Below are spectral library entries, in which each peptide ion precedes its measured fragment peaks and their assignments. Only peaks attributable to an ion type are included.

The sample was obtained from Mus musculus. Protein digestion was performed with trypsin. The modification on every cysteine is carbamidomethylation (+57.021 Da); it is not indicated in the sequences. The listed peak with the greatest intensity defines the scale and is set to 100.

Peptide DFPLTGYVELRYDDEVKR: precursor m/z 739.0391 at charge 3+
120.081 31 immonium F
136.076 37 immonium Y
175.119 24 y1
183.149 48 int(PL-CO)
211.144 28 int(PL)
235.108 52 a2
263.103 9 b2
531.329 14 y4
597.317 10 y9^2
646.348 14 y5
651.674 17 y16^3
711.376 10 y11^2
792.905 9 y12^2
821.414 40 y13^2
871.938 100 y14^2
928.486 44 y15^2
977.008 60 y16^2
How sure: 99%